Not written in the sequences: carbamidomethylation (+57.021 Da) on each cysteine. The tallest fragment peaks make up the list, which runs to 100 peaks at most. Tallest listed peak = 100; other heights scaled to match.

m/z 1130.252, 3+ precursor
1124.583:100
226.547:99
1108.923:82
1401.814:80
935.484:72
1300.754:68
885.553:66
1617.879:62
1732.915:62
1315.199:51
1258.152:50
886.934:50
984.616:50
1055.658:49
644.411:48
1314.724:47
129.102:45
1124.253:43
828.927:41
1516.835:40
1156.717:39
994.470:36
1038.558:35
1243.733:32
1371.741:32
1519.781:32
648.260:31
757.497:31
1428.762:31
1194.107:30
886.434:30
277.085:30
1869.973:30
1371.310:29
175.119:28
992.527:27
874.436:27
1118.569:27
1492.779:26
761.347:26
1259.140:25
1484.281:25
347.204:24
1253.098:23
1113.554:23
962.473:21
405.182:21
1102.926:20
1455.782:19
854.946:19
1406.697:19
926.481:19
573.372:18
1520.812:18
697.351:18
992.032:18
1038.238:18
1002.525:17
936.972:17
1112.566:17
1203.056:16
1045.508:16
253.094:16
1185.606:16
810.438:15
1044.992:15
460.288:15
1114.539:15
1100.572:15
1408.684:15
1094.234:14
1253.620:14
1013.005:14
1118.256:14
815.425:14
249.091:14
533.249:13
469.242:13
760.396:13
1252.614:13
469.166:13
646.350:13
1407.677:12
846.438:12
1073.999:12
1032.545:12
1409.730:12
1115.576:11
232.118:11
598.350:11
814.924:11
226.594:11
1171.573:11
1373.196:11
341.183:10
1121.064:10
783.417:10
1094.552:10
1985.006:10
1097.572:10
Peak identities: y1+ +R 175.12 | y3+ +TA 347.20 | y4+ +L 460.29 | y5+ +L 573.37 | y6+ +A 644.41 | y7+ +I 757.50 | y8+ +Q 885.55 | y9+ +V 984.62 | y10+ +A 1055.66 | y11+ +T 1156.72 | y12+ +S 1243.73 | y13+ +G 1300.75 | y14+ +T 1401.81 | y15+ +D 1516.84 | y16+ +T 1617.88 | y17+ +D 1732.92 | y18+ +H 1869.97 | y18++ 935.48 | y19++ +I 992.03 | y22++ +EFQ 1194.11 | y23++ +K 1258.15 | y24++ +I 1314.72 | y26++ +DI 1428.76 | y27++ +Q 1492.78 | b2+ +M[+15.9949]E 277.09 | b3+ +K 405.18 | b4+ +Q 533.25 | b5+ +D 648.26 | b6+ +I 761.35 | b7+ +I 874.44 | b8+ +K 1002.53 | b11+ +EFQ 1406.70 | b12+ +I 1519.78 | b12++ 760.40 | b13++ +H 828.93 | b14++ +D 886.43 | b15++ +T 936.97 | b16++ +D 994.47 | b17++ +T 1044.99 | b21++ 1203.06 | b22++ +V 1252.61 | b24++ +QI 1373.20 | b25++ +A 1408.68 | y18-H2O++ 926.48 | y21-NH3++ 1121.06 | y22-NH3++ 1185.61 | y27-NH3++ 1484.28 | b3-CH4SO+ 341.18 | b4-CH4SO+ 469.24 | b6-CH4SO+ 697.35 | b7-CH4SO+ 810.44 | b9-H2O+ 1113.55 | b9-NH3+ 1114.54 | b12-CH4SO+ 1455.78 | a2+ 249.09 | a7+ 846.44 | prec-CH4SO+++ 1108.92 | prec-H2O+++ 1124.25 | prec-NH3+++ 1124.58 | internal-HD 253.09 | internal-HDTD 469.17 | b14++ isotope 886.93 | y19++ isotope 992.53
Plausible peptides: {"M[+15.9949]EKQDIIKEFQIHDTDTGSTAVQIALLTAR": 0.99}
PTMs: oxidation on M1
Observed mass: 3387.734 Da
Order not fixed by the main ion series: M1-E2, E9-Q11, T28-A29

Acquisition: The sample derives from Fervidobacterium pennivorans DSM 9078. Digest: trypsin. The spectra were recorded on Orbitrap Exploris 480.